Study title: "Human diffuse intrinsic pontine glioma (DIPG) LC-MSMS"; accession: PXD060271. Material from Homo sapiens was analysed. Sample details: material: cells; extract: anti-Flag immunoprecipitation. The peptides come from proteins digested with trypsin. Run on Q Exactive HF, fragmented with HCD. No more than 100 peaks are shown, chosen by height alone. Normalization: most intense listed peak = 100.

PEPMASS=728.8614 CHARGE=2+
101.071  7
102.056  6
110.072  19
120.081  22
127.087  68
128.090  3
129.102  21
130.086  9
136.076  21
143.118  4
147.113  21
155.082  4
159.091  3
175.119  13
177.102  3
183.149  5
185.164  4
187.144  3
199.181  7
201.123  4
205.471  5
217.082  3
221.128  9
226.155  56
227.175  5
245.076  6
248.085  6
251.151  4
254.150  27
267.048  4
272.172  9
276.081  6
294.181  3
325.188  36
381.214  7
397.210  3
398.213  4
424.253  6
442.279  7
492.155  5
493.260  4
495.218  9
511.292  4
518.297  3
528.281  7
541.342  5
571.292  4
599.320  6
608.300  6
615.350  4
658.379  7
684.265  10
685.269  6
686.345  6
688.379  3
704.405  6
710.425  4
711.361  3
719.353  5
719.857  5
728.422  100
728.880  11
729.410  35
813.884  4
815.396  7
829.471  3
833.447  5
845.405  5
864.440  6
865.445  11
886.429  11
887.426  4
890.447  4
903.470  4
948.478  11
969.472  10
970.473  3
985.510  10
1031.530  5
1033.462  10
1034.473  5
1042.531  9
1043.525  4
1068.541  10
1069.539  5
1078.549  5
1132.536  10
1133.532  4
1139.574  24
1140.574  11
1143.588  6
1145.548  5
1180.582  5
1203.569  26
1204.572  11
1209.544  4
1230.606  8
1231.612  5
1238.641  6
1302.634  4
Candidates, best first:
* [Carbamidomethyl]-PVAVM[Oxidation]AESAFSFK	fairly high
Modifications: carbamidomethylation on the N-terminus and oxidation on M5
Molecular formula: C66H101N15O20S
Explained intensity: 49%
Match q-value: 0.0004
Taxon: Homo sapiens
Order not fixed by the main ion series: none
Assigned peaks: {"102.056": "E immonium", "120.081": "F immonium", "127.087": "a1", "128.090": "a1 isotope", "129.102": "y1-H2O", "130.086": "y1-NH3", "147.113": "y1", "155.082": "b1", "217.082": "int ES", "226.155": "a2", "254.150": "b2", "294.181": "y2", "325.188": "b3", "381.214": "y3", "424.253": "b4", "528.281": "y4", "571.292": "b5", "599.320": "y5", "686.345": "y6", "815.396": "y7", "865.445": "b9-CH4SO", "886.429": "y8", "887.426": "y8 isotope", "969.472": "y9-CH4SO", "970.473": "y9-CH4SO isotope", "1033.462": "y9", "1034.473": "y9 isotope", "1068.541": "y10-CH4SO", "1069.539": "y10-CH4SO isotope", "1132.536": "y10", "1133.532": "y10 isotope", "1139.574": "y11-CH4SO", "1140.574": "y11-CH4SO isotope", "1203.569": "y11", "1204.572": "y11 isotope", "1238.641": "y12-CH4SO", "1302.634": "y12"}